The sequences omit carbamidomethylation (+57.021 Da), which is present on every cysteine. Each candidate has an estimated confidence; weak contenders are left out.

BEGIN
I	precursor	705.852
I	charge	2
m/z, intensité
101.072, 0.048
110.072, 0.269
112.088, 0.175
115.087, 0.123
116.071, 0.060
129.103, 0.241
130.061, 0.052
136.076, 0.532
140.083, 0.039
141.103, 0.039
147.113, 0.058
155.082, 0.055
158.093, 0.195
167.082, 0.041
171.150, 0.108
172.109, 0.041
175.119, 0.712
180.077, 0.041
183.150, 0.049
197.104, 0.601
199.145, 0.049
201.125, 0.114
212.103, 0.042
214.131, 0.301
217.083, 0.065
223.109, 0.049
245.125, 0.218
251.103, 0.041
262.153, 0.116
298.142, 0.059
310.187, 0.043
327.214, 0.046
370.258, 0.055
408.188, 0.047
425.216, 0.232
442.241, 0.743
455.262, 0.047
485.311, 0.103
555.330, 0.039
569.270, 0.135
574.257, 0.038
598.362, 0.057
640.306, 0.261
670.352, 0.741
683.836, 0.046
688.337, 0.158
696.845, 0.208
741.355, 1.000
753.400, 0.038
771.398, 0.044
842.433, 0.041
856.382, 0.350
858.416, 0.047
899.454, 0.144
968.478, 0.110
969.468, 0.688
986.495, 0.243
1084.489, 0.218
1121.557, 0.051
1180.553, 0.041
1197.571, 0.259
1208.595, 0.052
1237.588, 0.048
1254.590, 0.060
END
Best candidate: GRLDLDTAGSYSR
Conf.: 99%
Other possibilities: -
Modified residues: none
Molecular formula: C58H95N19O22
Calculated mass: 1409.6899 Da
Cleavages seen: 11 of 12
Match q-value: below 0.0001
Protein match: Hydrolase (NCU05387, Q1K8H5)
Location: 445-457
Species: Neurospora crassa
Order not fixed by the main ion series: G1-R2
Assignments: 741.355 y7, 442.241 b4, 670.352 b6, 175.119 y1, 969.468 y9, 197.104 b2-NH3, 136.076 imm(Y), 856.382 y8, 214.131 b2, 640.306 y6, 1197.571 y11, 986.495 b10, 425.216 y3, 1084.489 y10, 245.125 y2-NH3, 696.845 precursor-H2O^2, 158.093 y1-NH3, 112.088 imm(R-NH3), 899.454 b9, 569.270 y5, 262.153 y2, 968.478 b10-H2O, 217.083 int(DT), 223.109 int(SY-CO), 408.188 y3-NH3, 327.214 b3, 771.398 b7, 310.187 b3-NH3, 1180.553 y11-NH3, 842.433 b8, 251.103 int(SY), 555.330 b5, 753.400 b7-H2O

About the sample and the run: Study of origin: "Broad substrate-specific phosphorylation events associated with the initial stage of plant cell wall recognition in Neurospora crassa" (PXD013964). Material from Neurospora crassa was analysed. Sample conditions: strain: FGSC 2489; genotype: wild type; medium: Vogel's salts, pre-grown on 2% sucrose; treatment: cellobiose; dose: 0.5%; time: 2 minute. Cleaved with trypsin. The instrument in this experiment was Q Exactive.